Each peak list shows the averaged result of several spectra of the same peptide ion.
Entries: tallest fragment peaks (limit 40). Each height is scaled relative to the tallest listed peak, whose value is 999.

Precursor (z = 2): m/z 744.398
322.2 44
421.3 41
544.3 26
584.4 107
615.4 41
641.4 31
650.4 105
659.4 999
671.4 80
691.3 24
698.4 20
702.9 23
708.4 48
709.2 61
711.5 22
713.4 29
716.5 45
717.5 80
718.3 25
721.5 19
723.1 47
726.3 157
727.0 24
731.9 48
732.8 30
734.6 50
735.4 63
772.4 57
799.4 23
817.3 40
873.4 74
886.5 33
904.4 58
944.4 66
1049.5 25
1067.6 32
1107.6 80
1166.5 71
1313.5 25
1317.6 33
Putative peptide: AVPIYATTSYVFR
Conf.: confident
Modifications: none | Molecular formula: C71H106N16O19 | Source protein: Homocysteine synthase (met17, O13326) | Species: Schizosaccharomyces pombe
Peak annotations: 659.4 y11²⁺ | 584.4 y4 | 650.4 y11-H2O²⁺ | 1107.6 y9 | 671.4 y5 | 873.4 y7 | 1166.5 b11 | 944.4 y8 | 735.4 precursor-H2O²⁺ | 904.4 b9 | 772.4 y6 | 716.5 b7 | 322.2 y2 | 615.4 b6 | 421.3 y3 | 817.3 b8 | 1317.6 y11 | 886.5 b9-H2O | 1067.6 b10 | 544.3 b5 | 1049.5 b10-H2O | 1313.5 b12 | 799.4 b8-H2O | 698.4 b7-H2O

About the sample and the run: Taxon: Schizosaccharomyces pombe. Note that fragmentation was by CID. Fragment tolerance: 0.5 m/z.